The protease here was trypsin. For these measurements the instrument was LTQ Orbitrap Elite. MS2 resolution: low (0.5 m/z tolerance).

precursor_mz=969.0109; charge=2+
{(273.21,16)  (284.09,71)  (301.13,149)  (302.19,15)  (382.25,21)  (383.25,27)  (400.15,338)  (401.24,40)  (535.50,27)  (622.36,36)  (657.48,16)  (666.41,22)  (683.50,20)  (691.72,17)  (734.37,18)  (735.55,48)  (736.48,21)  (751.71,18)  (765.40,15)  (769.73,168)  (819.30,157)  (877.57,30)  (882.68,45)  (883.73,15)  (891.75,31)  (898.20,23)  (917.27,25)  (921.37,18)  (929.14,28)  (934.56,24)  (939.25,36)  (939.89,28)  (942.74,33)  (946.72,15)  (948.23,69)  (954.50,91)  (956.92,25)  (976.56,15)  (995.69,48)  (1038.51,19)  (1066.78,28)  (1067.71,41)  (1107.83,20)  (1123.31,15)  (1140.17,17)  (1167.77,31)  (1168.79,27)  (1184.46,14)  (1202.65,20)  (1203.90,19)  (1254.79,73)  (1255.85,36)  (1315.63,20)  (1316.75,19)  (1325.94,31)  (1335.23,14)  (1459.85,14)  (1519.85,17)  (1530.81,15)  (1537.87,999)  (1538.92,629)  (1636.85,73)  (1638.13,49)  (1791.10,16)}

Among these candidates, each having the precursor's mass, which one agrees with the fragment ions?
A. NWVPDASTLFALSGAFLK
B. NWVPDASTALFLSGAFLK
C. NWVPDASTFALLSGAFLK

NWVPDASTALFLSGAFLK, candidate B.

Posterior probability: 0.99
Fragment matches: 284.09 [b2-NH3] | 301.13 [b2] | 382.25 [b3-H2O] | 383.25 [b3-NH3] | 400.15 [b3] | 401.24 [b3 13C] | 535.50 [y5] | 622.36 [y6] | 666.41 [b6-NH3] | 735.55 [y7] | 736.48 [y7 13C] | 769.73 [y15 2+] | 819.30 [y16 2+] | 882.68 [y8] | 883.73 [y8 13C] | 942.74 [b9] | 995.69 [y9] | 1066.78 [y10] | 1167.77 [y11] | 1168.79 [y11 13C] | 1202.65 [b11] | 1254.79 [y12] | 1255.85 [y12 13C] | 1325.94 [y13] | 1459.85 [b14] | 1530.81 [b15] | 1537.87 [y15] | 1538.92 [y15 13C] | 1636.85 [y16]